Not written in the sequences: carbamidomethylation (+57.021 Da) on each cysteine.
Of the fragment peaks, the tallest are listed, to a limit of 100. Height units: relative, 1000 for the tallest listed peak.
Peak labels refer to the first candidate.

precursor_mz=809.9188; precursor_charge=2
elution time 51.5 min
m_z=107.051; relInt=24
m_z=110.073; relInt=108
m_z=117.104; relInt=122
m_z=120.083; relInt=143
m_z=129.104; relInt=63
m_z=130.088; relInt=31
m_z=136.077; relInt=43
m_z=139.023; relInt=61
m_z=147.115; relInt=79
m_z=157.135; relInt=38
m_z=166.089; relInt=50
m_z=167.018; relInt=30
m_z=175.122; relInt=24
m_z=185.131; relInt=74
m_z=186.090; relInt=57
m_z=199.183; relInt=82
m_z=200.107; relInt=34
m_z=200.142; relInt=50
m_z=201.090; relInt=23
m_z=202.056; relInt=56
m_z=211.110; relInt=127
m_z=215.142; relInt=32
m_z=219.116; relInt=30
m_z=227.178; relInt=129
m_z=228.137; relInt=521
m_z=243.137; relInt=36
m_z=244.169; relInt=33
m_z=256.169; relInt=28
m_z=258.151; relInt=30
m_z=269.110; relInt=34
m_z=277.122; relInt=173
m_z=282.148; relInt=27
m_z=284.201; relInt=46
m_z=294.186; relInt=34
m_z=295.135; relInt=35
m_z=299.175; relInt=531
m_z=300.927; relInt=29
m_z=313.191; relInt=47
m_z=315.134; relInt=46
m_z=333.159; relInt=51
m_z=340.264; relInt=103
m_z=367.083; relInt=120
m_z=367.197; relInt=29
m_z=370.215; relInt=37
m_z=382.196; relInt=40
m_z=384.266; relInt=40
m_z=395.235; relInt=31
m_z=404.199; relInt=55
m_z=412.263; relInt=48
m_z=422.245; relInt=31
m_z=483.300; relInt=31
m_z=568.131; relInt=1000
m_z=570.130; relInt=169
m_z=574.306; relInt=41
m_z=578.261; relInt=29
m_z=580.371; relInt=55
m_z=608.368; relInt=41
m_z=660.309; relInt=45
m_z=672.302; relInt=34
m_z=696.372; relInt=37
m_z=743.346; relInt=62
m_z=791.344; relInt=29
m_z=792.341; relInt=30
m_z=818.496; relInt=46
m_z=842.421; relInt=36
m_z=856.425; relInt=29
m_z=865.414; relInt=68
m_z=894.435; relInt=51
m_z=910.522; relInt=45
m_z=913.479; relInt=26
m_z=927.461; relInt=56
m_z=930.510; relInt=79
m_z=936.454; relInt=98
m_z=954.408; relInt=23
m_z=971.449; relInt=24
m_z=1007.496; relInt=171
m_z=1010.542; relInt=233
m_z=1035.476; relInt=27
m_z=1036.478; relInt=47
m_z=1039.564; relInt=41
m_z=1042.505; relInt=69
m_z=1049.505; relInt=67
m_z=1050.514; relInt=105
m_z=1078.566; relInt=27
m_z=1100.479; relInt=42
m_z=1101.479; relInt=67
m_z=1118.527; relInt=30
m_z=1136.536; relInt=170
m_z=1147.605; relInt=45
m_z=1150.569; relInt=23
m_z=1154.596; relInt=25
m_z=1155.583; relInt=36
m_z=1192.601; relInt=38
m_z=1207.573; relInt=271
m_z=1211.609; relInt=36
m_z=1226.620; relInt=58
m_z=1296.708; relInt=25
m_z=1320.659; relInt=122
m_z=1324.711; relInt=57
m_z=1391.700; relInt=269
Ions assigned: [(299.175, "b3"), (228.137, "b2"), (1207.573, "y11"), (1391.700, "y13"), (277.122, "y2-H2O"), (1007.496, "y9"), (1136.536, "y10"), (120.083, "immonium F"), (211.110, "b2-NH3"), (1320.659, "y12"), (936.454, "y8"), (865.414, "y7"), (1324.711, "b13"), (200.142, "a2"), (166.089, "y1"), (412.263, "b4"), (313.191, "internal QAL"), (910.522, "b9"), (1039.564, "b10"), (384.266, "a4"), (1211.609, "b12"), (295.135, "y2"), (483.300, "b5"), (395.235, "b4-NH3"), (1118.527, "y10-H2O"), (256.169, "internal ALA"), (282.148, "b3-NH3"), (1154.596, "b11"), (1296.708, "a13")]
Best candidate: VQALAEAAREN[+0.9840]GLEF
How sure: 99%
Competing matches: none found
Mods: deamidation on N11
Elemental formula: C70H111N19O25
Monoisotopic mass: 1617.7999 Da
Precursor error: +14.3 ppm
Matched intensity: 41%
Bond coverage: 13 of 14
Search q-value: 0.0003
Observed mass: 1617.823 Da
Order not fixed by the main ion series: V1-Q2

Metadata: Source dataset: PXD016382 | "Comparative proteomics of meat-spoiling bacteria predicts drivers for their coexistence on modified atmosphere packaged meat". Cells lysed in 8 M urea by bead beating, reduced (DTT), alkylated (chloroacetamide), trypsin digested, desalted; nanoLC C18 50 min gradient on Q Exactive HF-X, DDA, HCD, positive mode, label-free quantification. The sample: material: bacterial cells; medium: meat simulation medium; time: exponential growth phase. The enzyme used for digestion was trypsin. The measurements used Q Exactive HF-X as the mass spectrometer and HCD for fragmentation.